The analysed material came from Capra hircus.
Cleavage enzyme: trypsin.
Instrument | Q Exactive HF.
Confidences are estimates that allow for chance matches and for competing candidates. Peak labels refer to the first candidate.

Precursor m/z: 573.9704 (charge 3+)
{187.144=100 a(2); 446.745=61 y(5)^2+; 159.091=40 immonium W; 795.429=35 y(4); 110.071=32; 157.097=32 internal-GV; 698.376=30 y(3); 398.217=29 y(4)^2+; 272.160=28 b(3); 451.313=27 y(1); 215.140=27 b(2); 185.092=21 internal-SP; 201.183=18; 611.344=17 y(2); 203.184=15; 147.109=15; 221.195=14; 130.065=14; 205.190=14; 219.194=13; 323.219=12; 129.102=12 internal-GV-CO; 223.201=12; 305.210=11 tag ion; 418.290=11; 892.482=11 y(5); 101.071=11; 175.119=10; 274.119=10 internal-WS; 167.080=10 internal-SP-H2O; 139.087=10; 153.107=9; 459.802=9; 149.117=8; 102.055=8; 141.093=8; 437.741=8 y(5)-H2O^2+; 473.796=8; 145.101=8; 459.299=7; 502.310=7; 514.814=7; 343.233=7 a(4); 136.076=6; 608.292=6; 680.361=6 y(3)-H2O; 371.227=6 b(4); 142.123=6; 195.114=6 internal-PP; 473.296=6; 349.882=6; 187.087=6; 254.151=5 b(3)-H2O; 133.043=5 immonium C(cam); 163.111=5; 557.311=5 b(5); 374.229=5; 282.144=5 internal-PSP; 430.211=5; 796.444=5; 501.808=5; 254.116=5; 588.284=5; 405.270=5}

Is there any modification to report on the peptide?
Yes, the peptide bears carbamidomethylation on C12 and an iTRAQ 8-plex tag on K13.

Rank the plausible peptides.
TIGVWSPSPPSC(+57.02)K(+304.21) (prob. 0.99)

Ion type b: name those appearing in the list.
b2, b3, b4 and b5.

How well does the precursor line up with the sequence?
m/z calculated: 573.9729. Resulting error: -4.3 ppm.

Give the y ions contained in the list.
y1, y2, y3, y4 and y5.